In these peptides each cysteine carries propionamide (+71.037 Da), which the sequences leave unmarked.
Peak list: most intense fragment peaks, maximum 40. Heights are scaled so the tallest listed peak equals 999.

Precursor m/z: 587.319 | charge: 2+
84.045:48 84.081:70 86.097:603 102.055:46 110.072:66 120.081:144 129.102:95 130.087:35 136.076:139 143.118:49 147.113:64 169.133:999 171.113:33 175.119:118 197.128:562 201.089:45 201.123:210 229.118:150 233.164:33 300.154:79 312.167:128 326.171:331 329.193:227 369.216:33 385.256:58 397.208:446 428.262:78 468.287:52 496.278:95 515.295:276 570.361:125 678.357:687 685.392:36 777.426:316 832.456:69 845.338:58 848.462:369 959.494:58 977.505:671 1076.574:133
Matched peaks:
immonium E-H2O	84.05
immonium E	102.06
immonium Y	136.08
internal-AV-CO	143.12
a2	169.13
internal-AV	171.11
y1	175.12
b2	197.13
internal-VE-CO	201.12
internal-VE	229.12
internal-VEA	300.15
y3-NH3	312.17
b3	326.17
y3	329.19
a4	369.22
b4	397.21
y4	428.26
b5	496.28
y5	515.30
y6	678.36
y7	777.43
y8	848.46
y9-H2O	959.49
y9	977.51
y10	1076.57
Interpretation: PVEAVYSVPGR [0.99]
Modified residues: none | Calculated monoisotopic mass: 1172.6190 Da | Specificity: one end was not made by the enzyme

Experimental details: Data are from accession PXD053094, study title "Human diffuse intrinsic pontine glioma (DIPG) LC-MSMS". The sample was sourced from Homo sapiens. Experimental condition: material: anti-Flag immunoprecipitate from whole-cell lysate; extract: Flag affinity pull-down, SDS-PAGE gel bands. The digest was prepared with trypsin. Fragment spectra were generated by HCD and measured on Q Exactive HF.